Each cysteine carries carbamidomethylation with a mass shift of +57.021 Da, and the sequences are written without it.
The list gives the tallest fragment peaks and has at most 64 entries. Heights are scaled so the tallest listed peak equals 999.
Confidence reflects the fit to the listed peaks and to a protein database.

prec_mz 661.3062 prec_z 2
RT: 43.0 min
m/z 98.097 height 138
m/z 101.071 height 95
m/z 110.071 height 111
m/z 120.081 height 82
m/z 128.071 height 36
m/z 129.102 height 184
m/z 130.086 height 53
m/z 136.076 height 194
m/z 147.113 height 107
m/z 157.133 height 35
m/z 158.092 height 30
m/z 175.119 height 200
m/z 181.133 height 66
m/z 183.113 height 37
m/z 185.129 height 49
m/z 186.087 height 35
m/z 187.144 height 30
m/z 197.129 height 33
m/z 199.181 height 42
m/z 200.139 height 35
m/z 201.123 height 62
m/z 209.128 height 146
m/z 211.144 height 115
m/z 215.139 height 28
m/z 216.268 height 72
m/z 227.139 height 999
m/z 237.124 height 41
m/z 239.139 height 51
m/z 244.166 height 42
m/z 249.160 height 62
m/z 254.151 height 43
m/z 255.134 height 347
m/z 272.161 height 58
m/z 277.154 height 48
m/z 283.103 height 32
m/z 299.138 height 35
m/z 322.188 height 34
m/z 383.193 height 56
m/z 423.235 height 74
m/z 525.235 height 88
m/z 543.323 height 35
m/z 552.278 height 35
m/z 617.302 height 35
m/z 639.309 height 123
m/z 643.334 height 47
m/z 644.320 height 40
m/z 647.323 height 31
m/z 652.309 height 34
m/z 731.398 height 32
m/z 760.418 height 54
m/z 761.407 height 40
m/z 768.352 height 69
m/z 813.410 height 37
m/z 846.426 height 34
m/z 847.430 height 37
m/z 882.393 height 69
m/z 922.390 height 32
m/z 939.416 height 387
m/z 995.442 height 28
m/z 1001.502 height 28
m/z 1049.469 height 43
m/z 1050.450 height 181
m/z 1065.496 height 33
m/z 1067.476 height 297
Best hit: [Delta:H(2)C(2)]-EVQGNESETFR - 85%; or other - 15%
Modifications: an acetaldehyde adduct on the N-terminus | Monoisotopic mass: 1320.5946 Da | Explained intensity: 58% | Bonds covered: 9 of 10 | Protein match: Villin-1 (Vil1, Q62468) | Location: 98-108 | Species: Mus musculus | Precursor neutral mass: 1320.598 Da
Marked peaks: 175.119 = y1, 322.188 = y2, 423.235 = y3, 552.278 = y4, 639.309 = y5, 768.352 = y6, 882.393 = y7, 939.416 = y8, 1067.476 = y9, 255.134 = b2, 383.193 = b3, 158.092 = y1-NH3, 922.390 = y8-NH3, 1049.469 = y9-H2O, 1050.450 = y9-NH3, 525.235 = y9-H2O++, 237.124 = b2-H2O, 128.071 = a1, 227.139 = a2, 186.087 = int. QG, 101.071 = imm Q, 120.081 = imm F

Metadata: Biological source: Mus musculus. Sample details: strain: C57BL/6; material: jejunum enterocytes. Digestion: trypsin. How were the ions fragmented? By HCD.